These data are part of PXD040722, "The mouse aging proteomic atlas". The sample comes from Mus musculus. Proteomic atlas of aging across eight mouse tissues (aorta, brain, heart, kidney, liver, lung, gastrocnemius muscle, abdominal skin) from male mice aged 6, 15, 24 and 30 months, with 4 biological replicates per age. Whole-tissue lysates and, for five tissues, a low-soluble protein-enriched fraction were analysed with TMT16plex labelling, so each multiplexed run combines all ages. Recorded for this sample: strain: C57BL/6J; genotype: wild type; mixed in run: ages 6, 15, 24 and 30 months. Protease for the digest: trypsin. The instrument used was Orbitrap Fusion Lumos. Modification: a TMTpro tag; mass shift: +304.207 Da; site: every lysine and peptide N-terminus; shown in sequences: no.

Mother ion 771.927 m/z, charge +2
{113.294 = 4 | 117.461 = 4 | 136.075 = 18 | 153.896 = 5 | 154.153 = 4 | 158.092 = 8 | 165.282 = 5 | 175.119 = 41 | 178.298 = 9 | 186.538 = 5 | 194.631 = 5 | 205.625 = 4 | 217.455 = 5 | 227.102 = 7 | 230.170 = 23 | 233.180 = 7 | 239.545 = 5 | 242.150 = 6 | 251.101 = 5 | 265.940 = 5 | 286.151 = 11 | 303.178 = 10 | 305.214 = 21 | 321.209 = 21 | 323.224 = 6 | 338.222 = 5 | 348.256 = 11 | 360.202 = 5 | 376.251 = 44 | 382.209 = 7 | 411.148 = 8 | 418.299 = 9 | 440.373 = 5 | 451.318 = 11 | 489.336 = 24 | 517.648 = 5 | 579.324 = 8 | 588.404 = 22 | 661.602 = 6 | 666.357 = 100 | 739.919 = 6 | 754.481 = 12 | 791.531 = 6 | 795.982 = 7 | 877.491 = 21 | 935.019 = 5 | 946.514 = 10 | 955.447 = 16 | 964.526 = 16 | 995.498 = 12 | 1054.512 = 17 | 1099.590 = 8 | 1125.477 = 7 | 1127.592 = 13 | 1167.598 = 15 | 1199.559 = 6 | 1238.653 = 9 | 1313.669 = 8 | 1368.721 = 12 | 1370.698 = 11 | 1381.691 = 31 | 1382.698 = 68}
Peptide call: ALVSSDSYLQR
Assignment confidence: firm
Could also be: none
Modified residues: only the fixed ones
Molecular formula: C61[13C]7H112N16[15N]2O22
Monoisotopic mass: 1541.8374 Da
Share of listed intensity explained: 55%
Backbone bonds with an ion: 8 of 10
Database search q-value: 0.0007
Taxon: Mus musculus
Observed mass: 1541.839 Da
Residues the ladder does not order: S4-D6
Peak identities: {"175.119": "y1", "303.178": "y2", "579.324": "y4", "666.357": "y5", "955.447": "y8", "1054.512": "y9", "1167.598": "y10", "376.251": "b1", "489.336": "b2", "588.404": "b3", "877.491": "b6", "964.526": "b7", "1127.592": "b8", "1368.721": "b10", "158.092": "y1-NH3", "286.151": "y2-NH3", "946.514": "b7-H2O", "348.256": "a1", "1099.590": "a8", "242.150": "int(LQ)", "251.101": "int(SY)", "136.075": "imm. Y", "305.214": "cleaved tag"}